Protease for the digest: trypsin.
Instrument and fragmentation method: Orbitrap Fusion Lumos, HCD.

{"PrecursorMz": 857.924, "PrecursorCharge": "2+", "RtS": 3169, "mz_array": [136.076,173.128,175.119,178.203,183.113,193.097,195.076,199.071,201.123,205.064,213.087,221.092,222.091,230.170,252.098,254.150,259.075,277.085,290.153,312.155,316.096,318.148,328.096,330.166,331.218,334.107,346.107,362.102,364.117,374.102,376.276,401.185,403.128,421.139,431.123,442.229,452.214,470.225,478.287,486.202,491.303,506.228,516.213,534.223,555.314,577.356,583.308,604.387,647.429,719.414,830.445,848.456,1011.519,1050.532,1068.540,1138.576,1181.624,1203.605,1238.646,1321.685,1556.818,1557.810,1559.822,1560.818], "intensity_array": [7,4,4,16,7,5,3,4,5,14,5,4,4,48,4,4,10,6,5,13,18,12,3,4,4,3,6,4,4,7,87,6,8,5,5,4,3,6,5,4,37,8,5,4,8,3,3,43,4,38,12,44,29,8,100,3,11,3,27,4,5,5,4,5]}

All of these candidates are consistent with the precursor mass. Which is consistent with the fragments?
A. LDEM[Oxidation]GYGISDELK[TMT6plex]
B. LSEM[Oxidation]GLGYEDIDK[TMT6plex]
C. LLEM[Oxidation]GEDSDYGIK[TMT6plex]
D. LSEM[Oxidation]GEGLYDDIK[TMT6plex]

B.

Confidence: 0.99
Fragment ions: 1068.540 = y7+; 376.276 = y1+; 230.170 = cleaved tag; 848.456 = y5+; 604.387 = y3+; 719.414 = y4+; 491.303 = y2+; 1011.519 = y6+; 1238.646 = y9+; 316.096 = int EM[Oxidation]G-H2O; 205.064 = int M[Oxidation]G; 312.155 = b3-H2O+; 830.445 = y5-H2O+; 318.148 = int M[Oxidation]GL; 1181.624 = y8+; 259.075 = int EM[Oxidation]-H2O; 1050.532 = y7-H2O+; 506.228 = a5+; 136.076 = Y immonium; 183.113 = b2-H2O+; 470.225 = b5-CH4SO+; 346.107 = int SEM[Oxidation]-H2O; 277.085 = int EM[Oxidation]; 421.139 = int SEM[Oxidation]G; 201.123 = b2+; 193.097 = int GY-CO; 516.213 = b5-H2O+; 173.128 = a2+; 534.223 = b5+; 1321.685 = y10-CH4SO+; 221.092 = int GY; 364.117 = int SEM[Oxidation]; 330.166 = b3+; 583.308 = b6-CH4SO+; 334.107 = int EM[Oxidation]G